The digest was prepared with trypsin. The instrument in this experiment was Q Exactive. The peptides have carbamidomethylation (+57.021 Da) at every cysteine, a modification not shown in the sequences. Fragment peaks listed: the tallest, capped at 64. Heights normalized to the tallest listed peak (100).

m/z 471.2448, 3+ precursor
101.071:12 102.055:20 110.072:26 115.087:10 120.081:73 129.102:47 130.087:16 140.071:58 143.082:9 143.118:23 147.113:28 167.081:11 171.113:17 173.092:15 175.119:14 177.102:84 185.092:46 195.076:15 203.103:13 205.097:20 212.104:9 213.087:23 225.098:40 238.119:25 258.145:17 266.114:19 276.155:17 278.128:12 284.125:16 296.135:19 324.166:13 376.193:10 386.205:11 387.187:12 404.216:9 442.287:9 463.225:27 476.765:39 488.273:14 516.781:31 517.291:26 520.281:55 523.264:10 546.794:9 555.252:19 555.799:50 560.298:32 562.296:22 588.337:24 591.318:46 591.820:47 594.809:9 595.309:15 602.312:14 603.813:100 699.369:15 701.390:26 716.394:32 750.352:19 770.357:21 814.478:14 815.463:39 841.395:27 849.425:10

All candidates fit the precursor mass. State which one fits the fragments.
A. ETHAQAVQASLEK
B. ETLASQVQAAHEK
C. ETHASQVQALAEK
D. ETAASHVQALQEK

The answer is D.

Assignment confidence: very high, 99%
Fragment assignments:
101.07,imm. Q
102.06,a1
110.07,imm. H
129.10,y1-H2O
130.09,y1-NH3
147.11,y1
203.10,a2
213.09,b2-H2O
258.15,y2-H2O
276.16,y2
284.13,b3-H2O
296.14,internal ASH
324.17,internal SHV
386.21,y3-H2O
387.19,y3-NH3
404.22,y3
476.77,y8(2+)
520.28,y9(2+)
546.79,y10-H2O(2+)
555.80,y10(2+)
588.34,y5
591.32,y11(2+)
591.82,y11(2+)+i
699.37,y6-NH3
716.39,y6
815.46,y7